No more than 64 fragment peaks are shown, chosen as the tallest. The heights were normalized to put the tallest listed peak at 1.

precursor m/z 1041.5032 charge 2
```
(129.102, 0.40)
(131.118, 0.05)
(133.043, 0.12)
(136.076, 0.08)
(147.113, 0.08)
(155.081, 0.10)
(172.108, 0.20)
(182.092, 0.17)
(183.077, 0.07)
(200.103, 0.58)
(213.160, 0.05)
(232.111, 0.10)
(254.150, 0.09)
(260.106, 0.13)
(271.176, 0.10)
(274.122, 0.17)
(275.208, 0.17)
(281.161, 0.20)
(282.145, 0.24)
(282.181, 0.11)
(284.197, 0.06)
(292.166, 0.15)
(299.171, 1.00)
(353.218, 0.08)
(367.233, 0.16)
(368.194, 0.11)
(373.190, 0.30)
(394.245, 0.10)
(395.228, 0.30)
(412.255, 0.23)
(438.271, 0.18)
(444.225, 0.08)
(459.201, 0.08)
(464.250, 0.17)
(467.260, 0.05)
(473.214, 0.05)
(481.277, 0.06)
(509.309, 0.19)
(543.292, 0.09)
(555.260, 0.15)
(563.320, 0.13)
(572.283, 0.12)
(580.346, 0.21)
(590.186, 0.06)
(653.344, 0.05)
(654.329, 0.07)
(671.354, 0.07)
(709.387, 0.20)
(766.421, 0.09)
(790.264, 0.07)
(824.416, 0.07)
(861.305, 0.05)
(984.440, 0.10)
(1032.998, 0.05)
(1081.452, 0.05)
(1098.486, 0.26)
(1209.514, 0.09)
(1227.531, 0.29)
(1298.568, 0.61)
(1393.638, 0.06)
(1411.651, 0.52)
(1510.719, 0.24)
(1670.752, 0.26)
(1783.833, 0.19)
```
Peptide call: QAVLC[Carbamidomethyl]VLAENC[Carbamidomethyl]DEAAYKK
Confidence in the match: confident, 99%
Modifications: carbamidomethylation on C5 and carbamidomethylation on C11
Molecular formula: C88H144N24O30S2
Theoretical neutral mass: 2080.9922 Da
Precursor error: -0.2 ppm
Explained intensity: 87%
Residues whose order the peaks leave open: Q1-A2
What each peak is:
b3	299.171
y11	1298.568
b2	200.103
y12	1411.651
y1-H2O	129.102
int(VLC[Carbamidomethyl])	373.190
b4-NH3	395.228
y10	1227.531
y14	1670.752
y9	1098.486
b3-NH3	282.145
y13	1510.719
b4	412.255
y5	580.346
a2	172.108
y6	709.387
b3-H2O	281.161
y15	1783.833
y4	509.309
y3	438.271
y2	275.208
b2-H2O	182.092
int(LC[Carbamidomethyl])	274.122
b5-NH3	555.260
int(YK)	292.166
int(C[Carbamidomethyl]V)	260.106
y5-NH3	563.320
Imm-C(cam)	133.043
b5	572.283
int(C[Carbamidomethyl]V-CO)	232.111
a3	271.176
b4-H2O	394.245
y8	984.440
b7-H2O	766.421
y10-H2O	1209.514
int(AVLC[Carbamidomethyl])	444.225
Imm-Y	136.076
y1	147.113
b6	671.354
y7	824.416
b2-NH3	183.077
b6-NH3	654.329
y12-H2O	1393.638
int(AVL)	284.197
p-NH3²⁺	1032.998
int(VL)	213.160
y9-NH3	1081.452
b6-H2O	653.344

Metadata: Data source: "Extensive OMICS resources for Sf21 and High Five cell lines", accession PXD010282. The study's record names Spodoptera frugiperda and Trichoplusia ni. Sample conditions: strain: Sf21; material: cells; extract: tryptic peptides, high pH reversed-phase prefractionated; method: MaxQuant Andromeda peak list, HCD FTMS. The protein sample was treated with trypsin for digestion. These are deconvoluted peaks, so an ion of higher charge, the precursor included, can appear at its 1+ m/z.